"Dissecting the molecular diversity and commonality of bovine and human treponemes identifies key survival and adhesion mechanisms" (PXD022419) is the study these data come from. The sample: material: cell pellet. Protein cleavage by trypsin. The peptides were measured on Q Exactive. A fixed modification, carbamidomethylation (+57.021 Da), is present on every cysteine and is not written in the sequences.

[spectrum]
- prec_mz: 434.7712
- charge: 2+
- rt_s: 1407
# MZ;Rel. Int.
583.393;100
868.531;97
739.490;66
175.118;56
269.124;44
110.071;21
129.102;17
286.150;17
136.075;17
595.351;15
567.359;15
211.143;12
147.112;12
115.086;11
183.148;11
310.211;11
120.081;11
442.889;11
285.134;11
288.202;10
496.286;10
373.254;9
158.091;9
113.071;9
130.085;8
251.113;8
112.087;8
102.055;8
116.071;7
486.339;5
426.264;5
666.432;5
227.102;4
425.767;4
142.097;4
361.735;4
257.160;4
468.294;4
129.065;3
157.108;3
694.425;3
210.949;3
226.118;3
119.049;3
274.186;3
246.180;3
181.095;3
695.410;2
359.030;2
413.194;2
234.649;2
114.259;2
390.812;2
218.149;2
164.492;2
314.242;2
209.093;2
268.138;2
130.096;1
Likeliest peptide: ERPIVVR (99%)
Modifications: none
Monoisotopic mass: 867.5290 Da
Matched intensity: 72%
Backbone bonds with an ion: 6 of 6
Observed mass: 867.528 Da
Stretches of unproven order: none
Annotated peaks:
  583.393 y5
  868.531 prec
  739.490 y6
  175.118 y1
  269.124 b2-17
  286.150 b2
  595.351 b5
  567.359 a5
  211.143 int(PI)
  183.148 int(PI-28)
  310.211 int(PIV)
  496.286 b4
  373.254 y3
  158.091 y1-17
  112.087 R-17 immonium
  102.055 a1
  486.339 y4
  666.432 a6
  425.767 prec-18^2
  361.735 y6-17^2
  257.160 y2-17
  468.294 a4
  157.108 y1-18
  694.425 b6
  274.186 y2
  268.138 b2-18